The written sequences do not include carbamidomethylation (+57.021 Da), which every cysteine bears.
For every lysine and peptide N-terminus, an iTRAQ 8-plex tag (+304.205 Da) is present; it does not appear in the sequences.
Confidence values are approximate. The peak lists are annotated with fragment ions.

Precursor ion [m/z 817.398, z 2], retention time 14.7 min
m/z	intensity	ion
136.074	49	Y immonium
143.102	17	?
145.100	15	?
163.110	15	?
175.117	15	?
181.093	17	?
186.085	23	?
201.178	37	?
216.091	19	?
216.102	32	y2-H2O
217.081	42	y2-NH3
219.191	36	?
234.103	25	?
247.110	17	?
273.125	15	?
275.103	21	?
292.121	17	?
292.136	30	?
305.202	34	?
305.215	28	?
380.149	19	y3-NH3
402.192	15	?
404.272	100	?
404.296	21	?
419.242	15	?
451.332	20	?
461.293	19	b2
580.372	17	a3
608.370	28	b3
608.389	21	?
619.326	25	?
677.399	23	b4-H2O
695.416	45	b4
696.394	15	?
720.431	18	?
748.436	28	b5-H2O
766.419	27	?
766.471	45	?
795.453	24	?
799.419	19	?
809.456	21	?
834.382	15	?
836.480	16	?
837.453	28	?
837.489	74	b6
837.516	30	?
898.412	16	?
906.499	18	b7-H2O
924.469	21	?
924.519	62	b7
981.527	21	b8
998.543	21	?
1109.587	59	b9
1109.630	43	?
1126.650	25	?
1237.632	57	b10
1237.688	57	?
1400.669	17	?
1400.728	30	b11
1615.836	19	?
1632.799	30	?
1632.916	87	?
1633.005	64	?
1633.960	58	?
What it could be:
#1 VGFSAASGQQYQS | 99%
Modified residues: only the fixed ones
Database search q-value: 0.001
Precursor neutral mass: 1632.781 Da
Cleavage: one end was not made by the enzyme

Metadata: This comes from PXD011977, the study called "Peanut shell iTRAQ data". Organism(s): Arachis hypogaea. Experimental condition: run type: fraction series; material: shell; extract: high-pH reversed-phase peptide fraction; itraq channels: mixed treatment conditions. Protein cleavage by trypsin. What were the spectra measured on? TripleTOF 5600.